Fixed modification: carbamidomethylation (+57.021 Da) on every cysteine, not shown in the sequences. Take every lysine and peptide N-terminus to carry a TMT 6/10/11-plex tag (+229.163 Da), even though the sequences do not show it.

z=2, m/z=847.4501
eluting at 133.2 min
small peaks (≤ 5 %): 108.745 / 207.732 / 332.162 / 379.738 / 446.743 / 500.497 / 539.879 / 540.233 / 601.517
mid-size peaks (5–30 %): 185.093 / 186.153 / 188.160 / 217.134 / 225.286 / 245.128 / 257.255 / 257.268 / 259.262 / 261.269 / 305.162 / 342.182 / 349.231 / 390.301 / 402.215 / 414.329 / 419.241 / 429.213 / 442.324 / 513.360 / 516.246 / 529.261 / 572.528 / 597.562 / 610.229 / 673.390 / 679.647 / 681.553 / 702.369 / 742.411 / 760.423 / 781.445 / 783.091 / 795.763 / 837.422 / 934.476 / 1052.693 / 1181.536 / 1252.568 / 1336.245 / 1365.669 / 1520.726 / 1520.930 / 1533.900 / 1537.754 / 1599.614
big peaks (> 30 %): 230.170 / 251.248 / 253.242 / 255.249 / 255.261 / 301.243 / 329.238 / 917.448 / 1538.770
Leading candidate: VIACSPPFSSPFR, probability 99%
Modifications: only the fixed ones
Chemical formula: C75[13C]4H121N18[15N]O20S
Share of listed intensity explained: 45%
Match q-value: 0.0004
Observed mass: 1692.886 Da
Labelled peaks: [(230.170, "whole tag"), (301.243, "a_1"), (305.162, "y_2-NH3"), (329.238, "b_1"), (332.162, "internal PFS"), (342.182, "internal PPF"), (402.215, "y_3-NH3"), (414.329, "a_2"), (419.241, "y_3"), (429.213, "internal SPPF"), (442.324, "b_2"), (513.360, "b_3"), (516.246, "internal PPFSS"), (673.390, "b_4"), (742.411, "b_5-H2O"), (760.423, "b_5"), (837.422, "y_7"), (917.448, "y_8-NH3"), (934.476, "y_8"), (1181.536, "y_10"), (1252.568, "y_11"), (1365.669, "y_12")]

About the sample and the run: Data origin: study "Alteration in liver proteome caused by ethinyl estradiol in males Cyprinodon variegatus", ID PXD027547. Sample: Cyprinodon variegatus. Recorded for this sample: run type: fraction series; material: liver; sex: male; TMT mix: 5 ethinyl estradiol 100 ng/L pools and 5 solvent control (DMSO) pools; time: 7 days exposure. The digesting enzyme was trypsin. Instrument | LTQ Orbitrap Elite.